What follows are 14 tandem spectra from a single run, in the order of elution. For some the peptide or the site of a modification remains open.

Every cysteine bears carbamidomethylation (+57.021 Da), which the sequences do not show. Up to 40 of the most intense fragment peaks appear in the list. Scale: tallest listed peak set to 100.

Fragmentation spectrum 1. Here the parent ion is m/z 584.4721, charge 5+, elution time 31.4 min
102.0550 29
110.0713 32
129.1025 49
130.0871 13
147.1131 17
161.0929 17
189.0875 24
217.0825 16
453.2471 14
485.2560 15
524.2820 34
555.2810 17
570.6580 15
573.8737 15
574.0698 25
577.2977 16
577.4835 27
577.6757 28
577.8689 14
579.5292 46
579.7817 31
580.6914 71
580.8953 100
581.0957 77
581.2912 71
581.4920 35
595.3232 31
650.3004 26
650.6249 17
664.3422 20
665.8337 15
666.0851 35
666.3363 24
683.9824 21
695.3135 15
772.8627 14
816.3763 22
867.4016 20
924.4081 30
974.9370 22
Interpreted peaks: 147.1131: y1 +K | 485.2560: y8^2+ | 453.2471: b4 | 524.2820: b5 +A | 595.3232: b6 +A | 650.6249: b19^3+ | 129.1025: y1-H2O | 130.0871: y1-NH3 | 664.3422: b7-H2O | 102.0550: E immonium | 110.0713: H immonium
Rank 1: HTTIAASTSTTDTSDANHHPTTEHEKK
Estimated probability: 60%

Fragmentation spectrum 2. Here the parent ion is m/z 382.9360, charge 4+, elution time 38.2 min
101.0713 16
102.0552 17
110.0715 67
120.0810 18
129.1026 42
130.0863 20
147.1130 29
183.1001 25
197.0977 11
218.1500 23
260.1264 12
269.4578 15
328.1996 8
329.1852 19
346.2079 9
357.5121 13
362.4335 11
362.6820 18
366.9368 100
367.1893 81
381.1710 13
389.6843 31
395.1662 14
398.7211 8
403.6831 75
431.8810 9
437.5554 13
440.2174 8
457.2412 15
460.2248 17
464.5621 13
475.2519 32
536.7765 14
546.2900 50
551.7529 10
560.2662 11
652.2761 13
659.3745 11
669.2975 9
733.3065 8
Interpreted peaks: 147.1130: y1 +K | 218.1500: y2 +A | 346.2079: y3 +Q | 475.2519: y4 +E | 546.2900: y5 +A | 659.3745: y6 +L | 398.7211: y7^2+ +H | 536.7765: y9^2+ +FE | 437.5554: y11^3+ +TH | 733.3065: b6 | 129.1026: y1-H2O | 130.0863: y1-NH3 | 328.1996: y3-H2O | 329.1852: y3-NH3 | 457.2412: y4-H2O | 669.2975: b6-CH4SO | 366.9368: precursor-CH4SO^4+ | 101.0713: Q immonium | 102.0552: E immonium | 110.0715: H immonium | 120.0810: F immonium | 367.1893: precursor-CH4SO^4+ isotope
Rank 1: M[+15.9949]ATHFEHLAEQAK
Estimated probability: 99%
Molecular formula: C66H101N19O21S | Monoisotopic mass: 1527.7140 Da | Precursor error: +0.6 ppm | Backbone bonds with an ion: 9 of 12

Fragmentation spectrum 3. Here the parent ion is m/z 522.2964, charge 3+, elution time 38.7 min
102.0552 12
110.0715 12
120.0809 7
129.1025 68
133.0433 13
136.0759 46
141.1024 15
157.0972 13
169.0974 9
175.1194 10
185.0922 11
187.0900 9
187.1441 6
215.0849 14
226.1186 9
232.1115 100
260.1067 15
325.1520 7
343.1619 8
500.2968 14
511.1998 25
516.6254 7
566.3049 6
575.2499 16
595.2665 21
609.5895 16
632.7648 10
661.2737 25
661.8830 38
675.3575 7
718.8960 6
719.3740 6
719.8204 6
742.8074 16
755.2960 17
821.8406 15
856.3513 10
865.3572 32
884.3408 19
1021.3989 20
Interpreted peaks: 500.2968: y9^2+ | 718.8960: y13^2+ | 129.1025: y1-H2O | 226.1186: b2-NH3 | 516.6254: precursor-NH3^3+ | 102.0552: E immonium
Rank 1: KNPPEPGKEILQSK
Estimated probability: 60%

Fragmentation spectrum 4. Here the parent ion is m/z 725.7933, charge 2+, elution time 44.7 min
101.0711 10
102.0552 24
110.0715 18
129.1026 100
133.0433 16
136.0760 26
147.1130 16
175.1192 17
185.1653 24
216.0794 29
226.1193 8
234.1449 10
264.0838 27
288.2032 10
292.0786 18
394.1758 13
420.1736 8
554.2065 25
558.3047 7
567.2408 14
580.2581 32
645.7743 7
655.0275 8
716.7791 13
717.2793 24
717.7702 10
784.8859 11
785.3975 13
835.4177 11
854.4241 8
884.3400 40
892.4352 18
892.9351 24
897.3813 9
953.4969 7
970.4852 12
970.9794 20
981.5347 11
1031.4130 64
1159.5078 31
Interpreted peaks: 147.1130: y1 +K | 234.1449: y2 +S | 394.1758: y3 +C | 554.2065: y4 +C | 884.3400: y7 +CGI | 1031.4130: y8 +F | 1159.5078: y9 +K | 580.2581: y9^2+ | 645.7743: y10^2+ +M | 292.0786: b2 +CM | 420.1736: b3 +K | 567.2408: b4 +F | 897.3813: b7 +CGI | 129.1026: y1-H2O | 133.0433: a1 | 264.0838: a2 | 717.2793: precursor-NH3^2+
Rank 1: CMKFCGICCSK
Estimated probability: 99%
Molecular formula: C57H95N17O17S5 | Monoisotopic mass: 1449.5695 Da | Precursor error: +1.7 ppm | Backbone bonds with an ion: 8 of 10

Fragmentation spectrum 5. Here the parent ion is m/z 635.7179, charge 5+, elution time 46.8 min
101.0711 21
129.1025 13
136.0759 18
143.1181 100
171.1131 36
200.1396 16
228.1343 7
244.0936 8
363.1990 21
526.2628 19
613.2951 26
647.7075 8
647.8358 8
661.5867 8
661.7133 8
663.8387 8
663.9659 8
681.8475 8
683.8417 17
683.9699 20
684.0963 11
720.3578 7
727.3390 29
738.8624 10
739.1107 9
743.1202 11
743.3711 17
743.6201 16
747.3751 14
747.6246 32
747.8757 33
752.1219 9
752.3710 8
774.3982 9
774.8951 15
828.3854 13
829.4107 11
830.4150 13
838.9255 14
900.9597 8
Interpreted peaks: 363.1990: y3 +STR | 526.2628: y4 +Y | 613.2951: y5 +S | 727.3390: y6 +N | 828.3854: y7 +T | 171.1131: b2 +AV | 143.1181: a2 | 101.0711: Q immonium | 136.0759: Y immonium
Rank 1: AVQDTYENAKEAVVGKKEPSTTTNSYSTR
Estimated probability: 60%

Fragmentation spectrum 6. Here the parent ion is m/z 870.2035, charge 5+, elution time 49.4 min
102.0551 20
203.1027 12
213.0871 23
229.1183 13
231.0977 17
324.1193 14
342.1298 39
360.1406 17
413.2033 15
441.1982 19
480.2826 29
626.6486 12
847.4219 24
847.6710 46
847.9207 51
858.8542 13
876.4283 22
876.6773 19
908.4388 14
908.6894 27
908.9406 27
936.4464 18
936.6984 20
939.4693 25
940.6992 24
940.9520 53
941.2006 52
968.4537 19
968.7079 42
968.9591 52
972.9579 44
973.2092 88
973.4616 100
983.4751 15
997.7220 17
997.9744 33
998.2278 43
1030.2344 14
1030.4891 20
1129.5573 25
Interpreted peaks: 480.2826: y7^2+ | 939.4693: y15^2+ | 626.6486: y15^3+ | 231.0977: b2 +ET | 360.1406: b3 +E | 213.0871: b2-H2O | 342.1298: b3-H2O | 441.1982: b4-H2O | 102.0551: a1 | 203.1027: a2
Rank 1: ETEVEEEDPELVTCKHQCQQPQQYTEGDKRVCLQR
Estimated probability: 60%

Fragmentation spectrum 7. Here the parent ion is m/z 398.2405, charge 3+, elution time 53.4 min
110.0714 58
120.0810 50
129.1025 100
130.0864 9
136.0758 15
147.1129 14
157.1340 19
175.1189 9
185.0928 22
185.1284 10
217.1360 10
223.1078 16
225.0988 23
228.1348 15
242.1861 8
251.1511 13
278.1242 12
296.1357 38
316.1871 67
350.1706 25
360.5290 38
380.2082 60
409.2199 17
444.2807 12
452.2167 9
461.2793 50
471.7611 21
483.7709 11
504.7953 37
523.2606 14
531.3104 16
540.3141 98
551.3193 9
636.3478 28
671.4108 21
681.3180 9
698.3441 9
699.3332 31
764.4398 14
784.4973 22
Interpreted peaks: 316.1871: y3 +PSI | 444.2807: y4 +K | 671.4108: y6 +NL | 784.4973: y7 +L | 461.2793: y8^2+ +H | 504.7953: y9^2+ +S | 540.3141: y10^2+ +A | 185.1284: b2 +IA | 409.2199: b4 +SH | 636.3478: b6 +LN | 531.3104: b10^2+ | 157.1340: a2 | 185.0928: PS internal | 225.0988: SH internal | 228.1348: LN internal | 242.1861: LK internal | 251.1511: HL internal | 278.1242: ASH-H2O internal | 296.1357: ASH internal | 110.0714: H immonium
Rank 1: IASHLNLKPSI
Estimated probability: 99%
Molecular formula: C54H93N15O15 | Monoisotopic mass: 1191.6976 Da | Precursor error: +1.8 ppm | Backbone bonds with an ion: 9 of 10

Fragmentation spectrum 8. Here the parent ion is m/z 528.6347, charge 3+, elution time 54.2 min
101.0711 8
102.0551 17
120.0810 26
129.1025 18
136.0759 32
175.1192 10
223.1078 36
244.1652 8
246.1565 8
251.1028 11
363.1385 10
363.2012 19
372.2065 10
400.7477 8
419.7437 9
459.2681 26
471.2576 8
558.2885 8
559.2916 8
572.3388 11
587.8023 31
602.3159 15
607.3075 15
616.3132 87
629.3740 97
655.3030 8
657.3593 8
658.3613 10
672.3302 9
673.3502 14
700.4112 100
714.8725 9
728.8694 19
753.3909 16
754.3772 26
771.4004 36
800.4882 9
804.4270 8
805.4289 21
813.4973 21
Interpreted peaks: 175.1192: y1 +R | 246.1565: y2 +A | 459.2681: y4 +NV | 629.3740: y6 +GL | 700.4112: y7 +A | 813.4973: y8 +I | 672.3302: b7 | 771.4004: b8 +V | 655.3030: b7-NH3 | 753.3909: b8-H2O | 754.3772: b8-NH3 | 101.0711: a1
Rank 1: QATKDAGVIAGLNVAR
Estimated probability: 90%
Molecular formula: C67H118N22O22 | Monoisotopic mass: 1582.8791 Da | Precursor error: +2.0 ppm | Backbone bonds with an ion: 7 of 15

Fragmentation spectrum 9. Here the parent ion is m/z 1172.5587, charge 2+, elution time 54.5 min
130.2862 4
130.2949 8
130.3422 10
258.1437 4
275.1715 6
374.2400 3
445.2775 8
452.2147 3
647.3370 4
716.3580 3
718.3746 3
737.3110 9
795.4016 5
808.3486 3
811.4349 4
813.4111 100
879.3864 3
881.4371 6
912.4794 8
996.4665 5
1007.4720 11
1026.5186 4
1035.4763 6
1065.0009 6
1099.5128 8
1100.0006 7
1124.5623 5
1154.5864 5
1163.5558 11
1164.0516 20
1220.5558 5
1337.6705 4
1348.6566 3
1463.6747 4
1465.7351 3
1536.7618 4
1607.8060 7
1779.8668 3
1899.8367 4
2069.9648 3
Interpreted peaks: 275.1715: y2 +QK | 374.2400: y3 +V | 445.2775: y4 +A | 647.3370: y6 +SD | 718.3746: y7 +A | 881.4371: y8 +Y | 996.4665: y9 +D | 1124.5623: y10 +K | 1337.6705: y12 +NV | 1465.7351: y13 +Q | 1536.7618: y14 +A | 1607.8060: y15 +A | 1779.8668: y17 +GD | 1007.4720: y19^2+ +YA | 1065.0009: y20^2+ +D | 737.3110: b7 | 808.3486: b8 +A | 879.3864: b9 +A | 1220.5558: b12 +QNV | 1348.6566: b13 +K | 1463.6747: b14 +D | 1899.8367: b18 | 1035.4763: b20^2+ +AV | 1099.5128: b21^2+ +Q | 258.1437: y2-NH3 | 795.4016: y15-H2O^2+ | 1163.5558: precursor-H2O^2+ | 1164.0516: precursor-NH3^2+
Rank 1: SKDYAGDAAQNVKDYASDAVQK
Estimated probability: 99%
Molecular formula: C99H154N28O38 | Monoisotopic mass: 2343.0979 Da | Precursor error: +2.1 ppm | Backbone bonds with an ion: 16 of 21

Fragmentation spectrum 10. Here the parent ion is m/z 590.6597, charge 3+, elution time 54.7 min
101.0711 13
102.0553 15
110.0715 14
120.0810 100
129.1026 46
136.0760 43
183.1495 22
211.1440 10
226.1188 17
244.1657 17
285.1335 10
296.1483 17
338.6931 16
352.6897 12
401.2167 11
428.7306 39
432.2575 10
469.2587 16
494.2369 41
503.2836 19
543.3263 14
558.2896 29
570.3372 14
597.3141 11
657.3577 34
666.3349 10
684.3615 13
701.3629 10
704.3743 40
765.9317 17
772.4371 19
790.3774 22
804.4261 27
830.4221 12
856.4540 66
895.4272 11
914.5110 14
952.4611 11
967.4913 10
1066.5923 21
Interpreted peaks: 503.2836: y5 | 856.4540: y8 +PQQ | 428.7306: y8^2+ | 1066.5923: y10 +PL | 494.2369: b4 | 296.1483: b5^2+ +P | 704.3743: b6 +L | 352.6897: b6^2+ | 401.2167: b7^2+ +P | 914.5110: b8 +L | 129.1026: y1-H2O | 101.0711: Q immonium | 110.0715: H immonium
Rank 1: IHDQPLPLPQQPSATK
Estimated probability: 90%
Molecular formula: C79H128N22O24 | Monoisotopic mass: 1768.9472 Da | Precursor error: +5.7 ppm | Backbone bonds with an ion: 6 of 15

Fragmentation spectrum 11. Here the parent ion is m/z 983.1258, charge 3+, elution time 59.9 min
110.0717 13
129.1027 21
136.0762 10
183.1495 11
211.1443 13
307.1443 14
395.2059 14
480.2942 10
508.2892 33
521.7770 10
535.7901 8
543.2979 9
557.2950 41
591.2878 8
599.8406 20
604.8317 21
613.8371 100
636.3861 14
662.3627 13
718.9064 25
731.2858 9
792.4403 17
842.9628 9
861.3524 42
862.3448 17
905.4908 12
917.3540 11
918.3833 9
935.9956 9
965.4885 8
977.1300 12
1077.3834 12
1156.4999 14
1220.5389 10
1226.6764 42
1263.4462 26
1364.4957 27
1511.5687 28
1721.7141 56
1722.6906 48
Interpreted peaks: 307.1443: y2 +CK | 731.2858: y5 +CTY | 917.3540: y7 +GE | 1077.3834: y8 +C | 1263.4462: y10 +GE | 1364.4957: y11 +T | 1511.5687: y12 +F | 1721.7141: y14 +PI | 861.3524: y14^2+ | 1156.4999: y20^2+ | 1220.5389: y21^2+ +K | 395.2059: b4 | 508.2892: b5 +L | 636.3861: b6 +K | 905.4908: b9 +PGD | 521.7770: b10^2+ +H | 557.2950: b11^2+ +A | 1226.6764: b12 +L | 613.8371: b12^2+ | 662.3627: b13^2+ +P | 718.9064: b14^2+ +I | 792.4403: b15^2+ +F | 842.9628: b16^2+ +T | 935.9956: b18^2+ +GE | 604.8317: b12-H2O^2+ | 129.1027: a2 | 480.2942: a5 | 977.1300: precursor-H2O^3+ | 183.1495: LP-CO internal | 211.1443: LP internal | 591.2878: PGDHAL internal | 110.0717: H immonium | 136.0762: Y immonium
Rank 1: GVTHLKPGDHALPIFTGECGECTYCK
Estimated probability: 99%
Molecular formula: C127H195N35O40S3 | Monoisotopic mass: 2946.3463 Da | Precursor error: +3.2 ppm | Backbone bonds with an ion: 15 of 25

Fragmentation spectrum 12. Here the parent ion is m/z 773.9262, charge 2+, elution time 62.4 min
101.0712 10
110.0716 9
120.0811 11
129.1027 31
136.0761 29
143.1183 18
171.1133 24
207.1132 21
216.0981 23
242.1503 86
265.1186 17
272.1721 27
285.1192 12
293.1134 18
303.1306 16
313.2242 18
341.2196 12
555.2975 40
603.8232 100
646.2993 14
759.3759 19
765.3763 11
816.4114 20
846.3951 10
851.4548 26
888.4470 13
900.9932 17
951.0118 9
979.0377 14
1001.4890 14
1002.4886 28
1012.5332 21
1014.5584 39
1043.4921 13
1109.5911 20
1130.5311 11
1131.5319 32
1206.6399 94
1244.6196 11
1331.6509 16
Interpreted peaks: 816.4114: y8 | 1012.5332: y10 +PV | 1109.5911: y11 +P | 555.2975: y11^2+ | 1206.6399: y12 +P | 603.8232: y12^2+ | 171.1133: b2 +AV | 242.1503: b3 +A | 341.2196: b4 +V | 129.1027: y1-H2O | 143.1183: a2 | 313.2242: a4
Rank 1: AVAVPPPVPAAAEETK
Estimated probability: 90%
Molecular formula: C70H115N17O22 | Monoisotopic mass: 1545.8403 Da | Precursor error: -1.6 ppm | Backbone bonds with an ion: 6 of 15

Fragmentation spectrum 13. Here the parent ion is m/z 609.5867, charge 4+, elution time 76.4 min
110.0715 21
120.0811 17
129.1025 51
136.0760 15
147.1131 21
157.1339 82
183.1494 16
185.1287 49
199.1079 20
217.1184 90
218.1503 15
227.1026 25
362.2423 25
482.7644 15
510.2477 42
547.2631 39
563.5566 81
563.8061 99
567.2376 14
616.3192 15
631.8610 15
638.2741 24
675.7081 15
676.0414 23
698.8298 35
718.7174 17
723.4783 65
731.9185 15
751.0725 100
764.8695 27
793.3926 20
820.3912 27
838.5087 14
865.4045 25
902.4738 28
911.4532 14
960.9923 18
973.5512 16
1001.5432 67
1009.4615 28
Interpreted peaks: 147.1131: y1 +K | 218.1503: y2 +A | 723.4783: y7 | 362.2423: y7^2+ | 838.5087: y8 +D | 631.8610: y12^2+ | 731.9185: y14^2+ +SI | 675.7081: y19^3+ | 718.7174: y20^3+ +E | 751.0725: y21^3+ +P | 563.5566: y21^4+ | 185.1287: b2 +LA | 129.1025: y1-H2O | 157.1339: a2 | 110.0715: H immonium | 136.0760: Y immonium | 563.8061: y21^4+ isotope | 676.0414: y19^3+ isotope
Rank 1: LAPEYEKAASILSSHDPPVVLAK
Estimated probability: 90%
Molecular formula: C111H179N27O34 | Monoisotopic mass: 2434.3108 Da | Precursor error: +2.8 ppm | Backbone bonds with an ion: 9 of 22

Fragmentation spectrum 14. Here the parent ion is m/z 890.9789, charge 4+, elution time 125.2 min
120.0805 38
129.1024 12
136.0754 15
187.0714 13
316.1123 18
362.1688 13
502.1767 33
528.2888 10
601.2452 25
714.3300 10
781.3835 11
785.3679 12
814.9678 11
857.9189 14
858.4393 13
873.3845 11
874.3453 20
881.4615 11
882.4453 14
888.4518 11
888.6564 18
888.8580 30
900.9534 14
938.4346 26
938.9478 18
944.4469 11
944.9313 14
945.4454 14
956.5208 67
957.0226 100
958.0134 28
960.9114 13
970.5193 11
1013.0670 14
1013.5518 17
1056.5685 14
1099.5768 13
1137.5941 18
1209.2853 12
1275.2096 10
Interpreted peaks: 814.9678: y14^2+ | 956.5208: y17^2+ +PGE | 1013.0670: y18^2+ +I | 187.0714: b2 +[+42.0106]-SG | 316.1123: b3 +E | 502.1767: b5 +EG | 601.2452: b6 +V | 714.3300: b7 +I | 785.3679: b8 +A | 129.1024: y1-H2O | 957.0226: y17^2+ isotope
Rank 1: [+42.0106]-SGEEGVIAVEPAAAAAAIPGEPMDIMTALQLVLRK
Estimated probability: 90%
Molecular formula: C156H262N40O50S2 | Monoisotopic mass: 3559.8630 Da | Precursor error: +6.6 ppm | Backbone bonds with an ion: 9 of 34

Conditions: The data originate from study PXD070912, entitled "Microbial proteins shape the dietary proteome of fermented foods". Metaproteomic survey of 17 fermented foods, each analysed in triplicate, to measure how much microbial protein contributes to the food proteome. This subset holds three tempeh runs. Bead-beating lysis in 5% SDS, S-Trap digestion with trypsin, 1 µg peptides on 75 cm PepMap C18 nanoLC, 140 min gradient, Orbitrap Exploris 480 DDA top-15. Experimental condition: material: tempeh; extract: SDS lysate, S-Trap tryptic peptides. Proteolysis was carried out with trypsin. Instrument: Orbitrap Exploris 480; fragmentation: HCD.